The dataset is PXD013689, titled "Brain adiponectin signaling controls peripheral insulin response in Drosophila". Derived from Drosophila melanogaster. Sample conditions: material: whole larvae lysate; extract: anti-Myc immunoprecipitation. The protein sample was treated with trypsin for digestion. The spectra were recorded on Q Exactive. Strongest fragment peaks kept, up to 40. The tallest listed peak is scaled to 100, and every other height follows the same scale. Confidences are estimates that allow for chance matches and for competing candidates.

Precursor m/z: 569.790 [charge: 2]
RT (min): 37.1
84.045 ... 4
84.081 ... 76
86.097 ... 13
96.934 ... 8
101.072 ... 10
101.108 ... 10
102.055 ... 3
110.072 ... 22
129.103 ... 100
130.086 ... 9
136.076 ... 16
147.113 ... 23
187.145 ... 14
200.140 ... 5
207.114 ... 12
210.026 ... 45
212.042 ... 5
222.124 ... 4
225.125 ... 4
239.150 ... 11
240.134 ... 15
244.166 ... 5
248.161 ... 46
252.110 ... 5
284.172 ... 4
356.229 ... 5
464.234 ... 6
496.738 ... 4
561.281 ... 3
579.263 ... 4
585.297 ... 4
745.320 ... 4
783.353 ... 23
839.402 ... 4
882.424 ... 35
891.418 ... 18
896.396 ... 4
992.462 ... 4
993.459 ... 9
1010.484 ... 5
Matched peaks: Imm-Q-NH3 at 84.045, Imm-K-NH3 at 84.081, Imm-Q at 101.072, a1 at 101.108, y1-H2O at 129.103, y1-NH3 at 130.086, y1 at 147.113, b2-H2O at 239.150, b2-NH3 at 240.134, y2 at 248.161, b3 at 356.229, y4 at 464.234, b9^2 at 496.738, parent-NH3^2 at 561.281, y5 at 579.263, y7 at 783.353, y8 at 882.424, b8 at 891.418, b9 at 992.462, y9-NH3 at 993.459, y9 at 1010.484
Putative peptide: KQVGFDTDTK
Reliability: 99%
Modified residues: none; Matched intensity: 70%; From protein: SAXO downstream of blistered (Sdb, A1Z9M5); Protein positions: 230-239; Taxon: Drosophila melanogaster